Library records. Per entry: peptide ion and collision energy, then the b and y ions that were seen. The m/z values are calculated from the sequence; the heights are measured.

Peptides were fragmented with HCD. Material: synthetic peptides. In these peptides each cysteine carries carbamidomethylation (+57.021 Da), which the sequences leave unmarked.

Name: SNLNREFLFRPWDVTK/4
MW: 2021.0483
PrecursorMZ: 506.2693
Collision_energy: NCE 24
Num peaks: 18
147.113 30 y1
202.082 210 b2
315.166 20 b3
347.229 30 y3
387.885 30 y9^3+
462.256 20 y4
524.782 280 y8^2+
531.956 60 y12^3+
569.970 370 y13^3+
581.324 350 y9^2+
607.665 999 y14^3+
645.679 260 y15^3+
654.859 140 y10^2+
714.353 20 b6
719.380 40 y11^2+
838.421 30 b13^2+
861.421 20 b7
887.955 10 b14^2+

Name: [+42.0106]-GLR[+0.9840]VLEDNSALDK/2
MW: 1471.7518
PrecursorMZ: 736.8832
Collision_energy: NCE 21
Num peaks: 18
147.113 60 y1
213.123 210 b2
262.140 160 y2
370.208 609 b3
375.224 110 y3
446.261 50 y4
469.277 689 b4
533.293 40 y5
582.361 200 b5
630.825 160 y11^2+
647.336 120 y6
687.367 40 y12^2+
711.404 40 b6
762.363 290 y7
891.405 599 y8
1004.490 999 y9
1103.558 609 y10
1211.627 40 b11

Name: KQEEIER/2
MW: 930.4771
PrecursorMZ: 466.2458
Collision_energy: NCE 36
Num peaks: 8
175.119 569 y1
257.161 10 b2
304.162 130 y2
386.203 10 b3
417.246 210 y3
546.288 310 y4
675.331 999 y5
757.373 50 b6

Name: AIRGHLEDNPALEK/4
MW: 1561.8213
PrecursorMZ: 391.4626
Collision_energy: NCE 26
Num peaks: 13
147.113 140 y1
268.159 20 b5^2+
276.155 90 y2
279.168 100 y5^2+
324.701 40 b6^2+
389.239 320 y3
446.735 270 b8^2+
460.277 110 y4
503.757 999 b9^2+
535.310 100 b5
557.329 20 y5
648.394 40 b6
892.464 20 b8

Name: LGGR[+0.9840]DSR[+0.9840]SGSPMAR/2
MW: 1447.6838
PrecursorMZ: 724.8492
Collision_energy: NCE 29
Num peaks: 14
175.119 160 y1
228.134 80 b3
246.156 100 y2
377.197 20 y3
385.219 90 b4
474.249 589 y4
500.246 80 b5
561.281 160 y5
587.278 30 b6
618.303 539 y6
705.335 999 y7
862.420 120 y8
949.452 210 y9
1064.479 380 y10

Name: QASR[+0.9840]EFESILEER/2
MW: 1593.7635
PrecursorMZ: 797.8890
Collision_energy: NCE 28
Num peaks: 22
175.119 120 y1
200.103 270 b2
287.135 90 b3
304.162 320 y2
433.204 330 y3
444.220 20 b4
511.761 20 y8^2+
546.288 509 y4
573.263 20 b5
646.312 20 b11^2+
654.825 10 y10^2+
659.372 200 y5
698.341 20 y11^2+
720.331 20 b6
746.404 779 y6
875.447 699 y7
1022.515 999 y8
1151.558 919 y9
1291.616 60 b11
1308.643 60 y10
1395.675 170 y11
1466.712 20 y12

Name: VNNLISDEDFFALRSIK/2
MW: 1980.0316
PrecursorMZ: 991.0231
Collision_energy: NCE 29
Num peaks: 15
214.119 250 b2
328.162 649 b3
441.246 519 b4
503.330 90 y4
554.330 180 b5
687.451 180 y6
770.904 160 y13^2+
827.446 60 y14^2+
884.467 250 y15^2+
941.489 150 y16^2+
981.588 300 y8
1340.684 220 y11
1427.717 999 y12
1540.801 490 y13
1653.885 60 y14

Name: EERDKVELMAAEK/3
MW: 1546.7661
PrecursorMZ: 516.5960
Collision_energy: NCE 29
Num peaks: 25
147.113 470 y1
276.155 170 y2
329.661 30 b5^2+
331.681 40 y6^2+
347.193 240 y3
379.196 529 b6^2+
418.230 579 y4
443.717 360 b7^2+
445.736 30 y8^2+
500.259 240 b8^2+
530.221 140 b4
549.270 829 y5
565.779 140 b9^2+
601.298 160 b10^2+
636.816 210 b11^2+
645.348 80 y11^2+
658.315 689 b5
662.354 869 y6
701.338 280 b12^2+
709.869 40 y12^2+
757.384 220 b6
791.397 999 y7
886.427 180 b7
890.465 100 y8
999.511 50 b8